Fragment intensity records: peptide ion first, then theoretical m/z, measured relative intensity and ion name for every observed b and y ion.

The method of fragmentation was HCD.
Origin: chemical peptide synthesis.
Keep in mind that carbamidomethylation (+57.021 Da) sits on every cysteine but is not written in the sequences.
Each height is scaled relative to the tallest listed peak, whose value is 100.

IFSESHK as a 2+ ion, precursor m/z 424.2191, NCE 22
147.11 2 y1
261.16 25 b2
284.17 2 y2
348.19 2 b3
367.68 11 y6++
371.20 4 y3
500.25 4 y4
587.28 100 y5
701.33 1 b6
734.35 45 y6

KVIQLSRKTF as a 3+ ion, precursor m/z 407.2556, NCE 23
166.09 13 y1
228.17 2 b2
267.13 4 y2
341.25 1 b3
440.26 10 y7++
469.31 4 b4
477.32 6 b8++
496.80 80 y8++
527.84 7 b9++
546.33 100 y9++
551.33 5 y4
638.36 8 y5
751.45 9 y6
825.53 2 b7
879.50 6 y7

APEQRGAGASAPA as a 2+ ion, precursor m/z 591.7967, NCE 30
169.10 3 b2
187.11 100 y2
258.14 6 y3
384.19 3 b8++
419.71 2 b9++
463.23 8 b10++
498.75 5 b11++
547.27 2 b12++
556.28 2 y12++
582.30 1 b5
710.36 2 b7
767.38 2 b8
838.42 4 b9
925.45 11 b10
996.49 59 b11
1014.50 2 y11

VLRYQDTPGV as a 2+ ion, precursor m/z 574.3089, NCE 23
118.09 1 y1
213.16 3 b2
272.16 94 y3
369.26 3 b3
373.21 5 y4
438.73 5 b7++
487.26 5 b8++
515.77 9 b9++
660.38 4 b5
775.41 10 b6
779.36 1 y7
876.46 100 b7
935.46 4 y8
1030.53 6 b9

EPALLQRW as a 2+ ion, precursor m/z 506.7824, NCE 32
205.10 5 y1
227.10 1 b2
298.14 1 b3
301.67 2 y4++
358.22 1 y5++
361.20 18 y2
442.26 8 y7++
489.26 62 y3
602.34 100 y4
715.42 27 y5
786.46 43 y6
883.51 1 y7